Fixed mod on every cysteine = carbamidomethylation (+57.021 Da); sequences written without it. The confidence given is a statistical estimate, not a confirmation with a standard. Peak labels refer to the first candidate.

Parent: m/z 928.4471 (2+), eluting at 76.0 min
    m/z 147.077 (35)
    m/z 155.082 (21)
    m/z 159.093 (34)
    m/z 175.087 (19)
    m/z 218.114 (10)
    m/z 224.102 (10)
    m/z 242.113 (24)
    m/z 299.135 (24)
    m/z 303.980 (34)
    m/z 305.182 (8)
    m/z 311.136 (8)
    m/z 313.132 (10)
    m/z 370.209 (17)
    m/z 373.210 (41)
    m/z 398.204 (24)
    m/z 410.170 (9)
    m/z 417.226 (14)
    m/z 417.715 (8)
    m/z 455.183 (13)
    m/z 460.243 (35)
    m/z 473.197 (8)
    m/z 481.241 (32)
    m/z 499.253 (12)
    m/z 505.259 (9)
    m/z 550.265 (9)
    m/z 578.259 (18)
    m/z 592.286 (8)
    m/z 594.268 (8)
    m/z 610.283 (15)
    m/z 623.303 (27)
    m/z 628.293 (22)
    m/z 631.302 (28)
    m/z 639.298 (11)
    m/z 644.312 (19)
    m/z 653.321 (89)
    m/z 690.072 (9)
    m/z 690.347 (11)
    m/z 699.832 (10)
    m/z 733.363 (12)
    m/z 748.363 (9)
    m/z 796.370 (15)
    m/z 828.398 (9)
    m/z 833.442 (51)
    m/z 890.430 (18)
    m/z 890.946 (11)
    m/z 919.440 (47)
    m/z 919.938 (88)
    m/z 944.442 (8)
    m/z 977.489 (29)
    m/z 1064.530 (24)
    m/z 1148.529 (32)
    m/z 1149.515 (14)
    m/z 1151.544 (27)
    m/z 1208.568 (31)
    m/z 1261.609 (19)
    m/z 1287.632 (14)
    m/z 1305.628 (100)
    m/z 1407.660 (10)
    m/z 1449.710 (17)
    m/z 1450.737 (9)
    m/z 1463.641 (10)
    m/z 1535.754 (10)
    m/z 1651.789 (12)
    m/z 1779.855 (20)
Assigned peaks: y3 +SAK (305.182), y5 +EA (505.259), y8 +EYF (944.442), y10 +GF (1148.529), y11 +L (1261.609), y11 2+ (631.302), y12 2+ +H (699.832), b5-NH3 (578.259), b6-H2O (690.347), b7-NH3 (748.363), b10-NH3 2+ (594.268), b12-NH3 (1463.641), p-H2O 2+ (919.440), p-NH3 2+ (919.938)
Rank 1: QLSEHLGFEYFEASAK [good, 90%]
Molecular formula: C85H122N20O27 | Theoretical neutral mass: 1854.8788 Da | Matched intensity: 22% | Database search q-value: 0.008 | Source protein: Ras-related protein Rab-3 (rab3ab, Q5RGB5) | Taxon: Danio rerio | Order not fixed by the main ion series: Q1-E4, G7-F8, E9-F11, E12-A13, S14-K16

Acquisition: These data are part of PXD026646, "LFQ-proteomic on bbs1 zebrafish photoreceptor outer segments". The sample is from Danio rerio. Conditions of this sample: material: photoreceptor outer segments (retina); genotype: wild type sibling; time: adult, 5 months; extract: sucrose gradient enriched outer segments. Enzyme used for proteolysis: trypsin. For these measurements the instrument was Q Exactive HF and fragmentation was done by HCD.